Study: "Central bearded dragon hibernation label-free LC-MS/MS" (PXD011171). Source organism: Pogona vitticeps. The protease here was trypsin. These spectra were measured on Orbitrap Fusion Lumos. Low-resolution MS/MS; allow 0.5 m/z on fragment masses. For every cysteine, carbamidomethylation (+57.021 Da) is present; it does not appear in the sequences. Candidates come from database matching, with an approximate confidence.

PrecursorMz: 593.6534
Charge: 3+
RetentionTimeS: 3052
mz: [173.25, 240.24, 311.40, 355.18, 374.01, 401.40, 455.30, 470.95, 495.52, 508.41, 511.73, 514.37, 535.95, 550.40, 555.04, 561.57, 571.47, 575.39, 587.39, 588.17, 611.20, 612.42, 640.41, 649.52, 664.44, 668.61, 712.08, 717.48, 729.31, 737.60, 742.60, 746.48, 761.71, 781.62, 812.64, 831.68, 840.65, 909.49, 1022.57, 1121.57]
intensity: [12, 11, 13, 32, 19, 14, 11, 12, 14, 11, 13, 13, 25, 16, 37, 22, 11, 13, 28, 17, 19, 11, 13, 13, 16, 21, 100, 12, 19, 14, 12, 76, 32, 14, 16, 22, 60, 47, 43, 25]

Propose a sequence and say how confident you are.
VGTVSDVVLYPVKSCR, 99%

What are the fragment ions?
  712.08 y12++
  746.48 y6
  840.65 y15++
  909.49 y7
  1022.57 y8
  761.71 y13++
  1121.57 y9
  561.57 y9++
  831.68 y15-H2O++
  668.61 y11++
  611.20 y10++
  374.01 y6++
  729.31 y6-NH3
  550.40 y4
  649.52 y5
  640.41 b7-H2O
  511.73 y8++
  508.41 b10-H2O++ or y13+++
  455.30 y7++
  240.24 b3-H2O